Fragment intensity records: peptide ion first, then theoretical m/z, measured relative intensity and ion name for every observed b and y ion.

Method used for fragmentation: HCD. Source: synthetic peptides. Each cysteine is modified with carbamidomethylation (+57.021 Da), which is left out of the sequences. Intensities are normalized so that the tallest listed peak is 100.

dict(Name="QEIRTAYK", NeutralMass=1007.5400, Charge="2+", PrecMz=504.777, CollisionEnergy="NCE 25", mass=np.array([147.113,258.108,310.176,376.227,431.725,482.261,699.378,751.446,862.442]), i=np.array([100,29,41,7,19,7,56,56,95]), ann=["y1","b2","y2","y6++","b7++","y4","b6","y6","b7"])

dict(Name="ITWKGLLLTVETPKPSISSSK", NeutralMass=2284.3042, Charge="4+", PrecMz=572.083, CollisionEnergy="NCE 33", mass=np.array([147.113,215.139,234.145,321.177,353.193,406.755,408.209,417.240,465.766,513.821,516.290,521.293,529.313,567.333,580.812,586.335,586.340,608.325,629.038,630.346,680.870,691.065,699.419,705.378,724.747,737.412,793.954,812.503,833.473,879.006,925.587,930.525,943.054,1026.635,1031.573,1160.616,1259.684,1360.732]), i=np.array([15,48,11,6,10,3,13,5,20,7,41,4,4,6,40,14,14,6,11,47,100,8,42,75,17,35,9,50,7,25,8,39,11,5,12,11,3,3]), ann=["y1","b2","y2","y3","y7++","b7++","y4","y8++","y9++","b9++","y10++","y5","b4","y16+++","y11++","b5","y17+++","y6","y18+++","y12++","y13++","y19+++","b6","y7","y20+++","y14++","y15++","b7","y8","y17++","b8","y9","y18++","b9","y10","y11","y12","y13"])

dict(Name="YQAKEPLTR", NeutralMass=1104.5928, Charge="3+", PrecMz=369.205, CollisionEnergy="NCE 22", mass=np.array([175.119,243.655,246.134,276.167,292.129,310.656,359.182,372.224,389.251,407.743,415.724,471.772,486.303,491.261,615.346,620.304,717.357,743.441]), i=np.array([5,53,2,34,35,19,11,13,20,100,2,29,94,2,36,17,2,5]), ann=["y1","y4++","b4++","y2","b2","b5++","b6++","y6++","y3","y7++","b7++","y8++","y4","b4","y5","b5","b6","y6"])

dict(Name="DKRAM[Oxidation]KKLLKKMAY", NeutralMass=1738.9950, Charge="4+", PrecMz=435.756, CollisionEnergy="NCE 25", mass=np.array([182.081,253.118,329.864,367.558,373.703,377.220,433.762,437.750,496.635,499.632,512.254,520.314,542.330,640.349]), i=np.array([65,6,10,16,5,9,4,9,12,21,6,100,9,10]), ann=["y1","y2","b8+++","b9+++","b6++","y6++","y7++","b7++","b12+++","y12+++","y4","b13+++","y13+++","y5"])

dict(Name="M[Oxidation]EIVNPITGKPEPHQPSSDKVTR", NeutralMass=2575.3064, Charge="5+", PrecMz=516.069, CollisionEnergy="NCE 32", mass=np.array([175.119,276.167,277.085,353.198,375.235,385.535,390.169,396.714,417.886,445.241,489.238,493.251,503.330,535.950,554.957,577.799,588.639,603.281,626.326,626.334,658.685,696.699,700.333,705.389,739.373,792.421,882.455,889.474,1017.532]), i=np.array([13,14,22,7,14,11,40,7,34,50,25,20,8,7,8,13,100,71,87,87,22,9,21,15,86,8,13,100,11]), ann=["y1","y2","b2","y6++","y3","y10+++","b3","y7++","y11+++","y8++","b4","y13+++","y4","y14+++","y15+++","y10++","y16+++","b5","y11++","y17+++","y18+++","y19+++","b6","y6","y13++","y7","y16++","y8","y9"])

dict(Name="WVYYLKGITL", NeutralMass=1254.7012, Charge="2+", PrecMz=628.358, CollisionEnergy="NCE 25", mass=np.array([132.102,233.150,286.155,346.234,403.255,404.252,449.218,455.745,485.784,512.287,531.350,535.318,562.811,612.282,644.434,725.366,807.497,853.461,910.482,970.561,1023.566,1069.629,1124.614]), i=np.array([8,30,80,1,1,1,13,1,3,1,13,1,3,3,15,3,24,1,2,100,10,9,3]), ann=["y1","y2","b2","y3","y4","y7++","b3","b7++","y8++","b8++","y5","y9++","b9++","b4","y6","b5","y7","b6","b7","y8","b8","y9","b9"])

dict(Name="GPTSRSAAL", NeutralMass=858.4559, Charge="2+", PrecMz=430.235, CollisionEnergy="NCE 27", mass=np.array([132.102,155.081,203.139,250.135,256.129,274.176,293.651,329.169,343.161,353.198,361.208,364.688,401.725,499.262,517.309,586.294,604.341,657.331,705.389,728.369,802.442]), i=np.array([60,30,34,1,10,1,1,10,1,2,1,23,35,8,9,5,46,45,100,79,1]), ann=["y1","b2","y2","b5++","b3","y3","b6++","b7++","b4","y7++","y4","b8++","y8++","b5","y5","b6","y6","b7","y7","b8","y8"])

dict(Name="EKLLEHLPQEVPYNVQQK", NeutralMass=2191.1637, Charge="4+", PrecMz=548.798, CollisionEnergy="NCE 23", mass=np.array([147.113,251.653,258.145,275.171,308.674,363.541,371.229,375.711,403.230,406.556,432.253,438.732,439.578,471.929,480.779,484.313,488.267,502.298,527.279,544.809,552.788,597.321,609.330,616.341,658.864,665.344,707.390,779.405,788.922,845.944,863.499,876.457,895.478,1316.721]), i=np.array([1,2,1,2,2,1,1,1,7,9,1,62,3,1,1,1,2,10,2,16,1,1,100,25,67,1,9,8,6,6,2,51,1,1]), ann=["y1","y4++","b2","y2","y5++","b9+++","b3","b6++","y3","b10+++","b7++","y7++","b11+++","b12+++","b8++","b4","y8++","y4","y13+++","b9++","y9++","b15+++","b10++","y5","b11++","y11++","b12++","y6","b13++","b14++","b7","y7","b15++","b11"])